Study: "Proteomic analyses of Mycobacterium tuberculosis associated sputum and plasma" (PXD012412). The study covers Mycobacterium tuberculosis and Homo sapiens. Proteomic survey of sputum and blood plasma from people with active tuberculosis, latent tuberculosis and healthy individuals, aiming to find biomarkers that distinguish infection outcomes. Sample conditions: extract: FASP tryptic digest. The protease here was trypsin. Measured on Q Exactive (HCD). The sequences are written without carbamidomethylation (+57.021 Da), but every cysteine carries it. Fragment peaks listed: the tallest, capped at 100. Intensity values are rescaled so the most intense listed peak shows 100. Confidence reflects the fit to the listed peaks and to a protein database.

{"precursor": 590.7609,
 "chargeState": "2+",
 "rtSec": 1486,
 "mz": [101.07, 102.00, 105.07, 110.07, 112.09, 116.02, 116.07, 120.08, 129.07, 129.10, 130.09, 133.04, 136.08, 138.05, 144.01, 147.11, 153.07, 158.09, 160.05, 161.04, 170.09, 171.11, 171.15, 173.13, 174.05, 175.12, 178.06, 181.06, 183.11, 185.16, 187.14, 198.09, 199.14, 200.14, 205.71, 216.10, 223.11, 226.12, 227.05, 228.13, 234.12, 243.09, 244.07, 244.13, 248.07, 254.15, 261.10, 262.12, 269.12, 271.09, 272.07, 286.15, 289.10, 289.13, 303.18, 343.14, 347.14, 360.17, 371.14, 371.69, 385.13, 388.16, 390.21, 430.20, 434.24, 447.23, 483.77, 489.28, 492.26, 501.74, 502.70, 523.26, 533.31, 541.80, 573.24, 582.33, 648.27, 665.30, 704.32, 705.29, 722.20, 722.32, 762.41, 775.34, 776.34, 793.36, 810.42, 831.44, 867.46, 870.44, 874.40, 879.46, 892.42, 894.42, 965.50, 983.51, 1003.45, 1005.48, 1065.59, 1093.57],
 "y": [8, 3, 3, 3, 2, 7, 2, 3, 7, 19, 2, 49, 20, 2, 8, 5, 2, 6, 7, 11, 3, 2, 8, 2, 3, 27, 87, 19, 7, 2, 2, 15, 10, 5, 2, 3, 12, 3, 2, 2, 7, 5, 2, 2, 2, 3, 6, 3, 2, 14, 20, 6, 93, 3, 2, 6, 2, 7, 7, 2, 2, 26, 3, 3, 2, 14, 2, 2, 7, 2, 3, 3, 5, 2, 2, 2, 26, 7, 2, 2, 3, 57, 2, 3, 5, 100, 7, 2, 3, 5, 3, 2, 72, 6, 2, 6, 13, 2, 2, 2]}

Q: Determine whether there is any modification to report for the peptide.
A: Yes. Reportable: dioxidation on W6.

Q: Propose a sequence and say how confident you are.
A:
1) CQVAGW(diox)GSQR (90%)

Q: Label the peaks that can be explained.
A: 175.12 = y(1) +R, 303.18 = y(2) +Q, 390.21 = y(3) +S, 447.23 = y(4) +G, 665.30 = y(5) +W(diox), 722.32 = y(6) +G, 793.36 = y(7) +A, 892.42 = y(8) +V, 289.10 = b(2) +CQ, 388.16 = b(3) +V, 158.09 = y(1)-NH3, 286.15 = y(2)-NH3, 430.20 = y(4)-NH3, 648.27 = y(5)-NH3, 705.29 = y(6)-NH3, 775.34 = y(7)-H2O, 1003.45 = y(9)-NH3, 501.74 = y(9)-H2O++, 271.09 = b(2)-H2O, 272.07 = b(2)-NH3, 371.14 = b(3)-NH3, 133.04 = a(1), 261.10 = a(2), 360.17 = a(3), 129.07 = AG internal, 171.11 = VA internal, 198.09 = SQ-H2O internal, 200.14 = QV-CO internal, 216.10 = SQ internal, 228.13 = QV internal, 347.14 = AGW(diox) internal, 101.07 = Imm-Q, 112.09 = Imm-R-NH3